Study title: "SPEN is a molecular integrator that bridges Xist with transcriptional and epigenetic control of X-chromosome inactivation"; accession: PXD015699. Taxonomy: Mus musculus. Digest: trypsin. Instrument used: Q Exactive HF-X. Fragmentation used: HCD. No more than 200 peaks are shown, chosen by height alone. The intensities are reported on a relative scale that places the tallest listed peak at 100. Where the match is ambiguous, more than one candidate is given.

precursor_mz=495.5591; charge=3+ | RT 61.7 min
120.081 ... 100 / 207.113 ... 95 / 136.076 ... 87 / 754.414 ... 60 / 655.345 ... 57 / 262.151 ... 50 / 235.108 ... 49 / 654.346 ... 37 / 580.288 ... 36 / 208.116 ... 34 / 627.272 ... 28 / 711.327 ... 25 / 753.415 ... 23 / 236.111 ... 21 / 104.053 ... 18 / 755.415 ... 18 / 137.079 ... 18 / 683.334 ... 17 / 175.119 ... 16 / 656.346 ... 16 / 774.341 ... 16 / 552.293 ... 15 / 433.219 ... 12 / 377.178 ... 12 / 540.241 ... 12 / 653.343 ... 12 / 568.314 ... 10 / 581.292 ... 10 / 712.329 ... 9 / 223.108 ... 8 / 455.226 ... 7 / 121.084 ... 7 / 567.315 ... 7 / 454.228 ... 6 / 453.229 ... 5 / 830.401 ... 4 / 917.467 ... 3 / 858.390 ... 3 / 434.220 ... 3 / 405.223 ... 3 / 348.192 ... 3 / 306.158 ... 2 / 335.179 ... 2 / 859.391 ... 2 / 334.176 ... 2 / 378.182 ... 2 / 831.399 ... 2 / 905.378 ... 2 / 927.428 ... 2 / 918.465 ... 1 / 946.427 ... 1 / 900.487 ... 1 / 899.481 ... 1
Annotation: 175.12 = y1 +R, 262.15 = y2 +S, 377.18 = y3 +D, 540.24 = y4 +Y, 627.27 = y5 +S, 774.34 = y6 +F, 905.38 = y7 +M, 433.22 = b3 +REF, 580.29 = b4 +F, 711.33 = b5 +M, 858.39 = b6 +F, 405.22 = a3, 552.29 = a4, 683.33 = a5, 830.40 = a6, 207.11 = internal-FS-CO, 235.11 = internal-FS, 104.05 = imm. M, 120.08 = imm. F, 136.08 = imm. Y, 121.08 = imm. F isotope, 137.08 = imm. Y isotope, 208.12 = internal-FS-CO isotope, 378.18 = y3 isotope, 434.22 = b3 isotope, 581.29 = b4 isotope, 712.33 = b5 isotope, 831.40 = a6 isotope, 859.39 = b6 isotope
Possible peptides:
1) REFFMFSYDSR | almost certain
Modified residues: none
Formula: C68H93N17O19S
Explained intensity: 69%
Cleavages seen: 8 of 10
Protein match: Protein TASOR (Tasor, Q69ZR9)
Location: 566-576
Taxon: Mus musculus
Precursor neutral mass: 1483.655 Da
Stretches of unproven order: R1-F3